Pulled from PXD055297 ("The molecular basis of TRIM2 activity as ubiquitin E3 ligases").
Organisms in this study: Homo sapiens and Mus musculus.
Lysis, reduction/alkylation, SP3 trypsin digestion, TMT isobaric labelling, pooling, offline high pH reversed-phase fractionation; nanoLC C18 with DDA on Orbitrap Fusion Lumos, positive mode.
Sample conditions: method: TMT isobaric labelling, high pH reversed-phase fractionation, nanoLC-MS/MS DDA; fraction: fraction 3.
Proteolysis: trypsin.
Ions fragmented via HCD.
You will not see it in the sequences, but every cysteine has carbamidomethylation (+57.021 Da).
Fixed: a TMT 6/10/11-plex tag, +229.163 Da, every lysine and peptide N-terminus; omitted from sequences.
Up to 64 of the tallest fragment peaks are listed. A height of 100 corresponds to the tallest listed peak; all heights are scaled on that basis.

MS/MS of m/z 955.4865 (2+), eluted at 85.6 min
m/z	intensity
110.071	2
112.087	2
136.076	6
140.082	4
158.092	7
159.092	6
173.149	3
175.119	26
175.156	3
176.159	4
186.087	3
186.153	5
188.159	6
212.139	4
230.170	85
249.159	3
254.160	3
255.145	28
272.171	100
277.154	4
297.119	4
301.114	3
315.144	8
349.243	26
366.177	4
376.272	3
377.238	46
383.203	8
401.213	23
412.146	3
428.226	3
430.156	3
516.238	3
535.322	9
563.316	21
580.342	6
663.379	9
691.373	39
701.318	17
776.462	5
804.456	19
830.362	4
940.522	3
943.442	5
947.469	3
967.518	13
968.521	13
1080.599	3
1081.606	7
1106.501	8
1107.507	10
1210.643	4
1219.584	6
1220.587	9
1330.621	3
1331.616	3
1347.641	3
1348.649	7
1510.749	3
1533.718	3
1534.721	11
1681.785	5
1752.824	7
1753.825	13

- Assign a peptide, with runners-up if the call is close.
  FWQIYIEGQDEPR
Match probability: 0.99

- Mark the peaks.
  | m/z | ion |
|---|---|
| 112.087 | Imm-R-NH3 |
| 136.076 | Imm-Y |
| 158.092 | y1-NH3 |
| 159.092 | Imm-W |
| 175.119 | y1 |
| 186.087 | internal GQ |
| 230.170 | whole tag |
| 249.159 | internal IY-CO |
| 254.160 | y2-H2O |
| 255.145 | y2-NH3 |
| 272.171 | y2 |
| 277.154 | internal IY |
| 301.114 | internal GQD |
| 315.144 | internal WQ |
| 349.243 | a1 |
| 377.238 | b1 |
| 383.203 | y3-H2O |
| 401.213 | y3 |
| 428.226 | internal WQI |
| 430.156 | internal EGQD |
| 516.238 | y4 |
| 535.322 | a2 |
| 563.316 | b2 |
| 663.379 | a3 |
| 691.373 | b3 |
| 701.318 | y6 |
| 776.462 | a4 |
| 804.456 | b4 |
| 830.362 | y7 |
| 943.442 | y8 |
| 967.518 | b5 |
| 968.521 | b5 isotope |
| 1080.599 | b6 |
| 1106.501 | y9 |
| 1107.507 | y9 isotope |
| 1219.584 | y10 |
| 1330.621 | y11-NH3 |
| 1331.616 | y11-NH3 isotope |
| 1347.641 | y11 |
| 1533.718 | y12 |

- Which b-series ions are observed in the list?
  b1, b2, b3, b4, b5 and b6.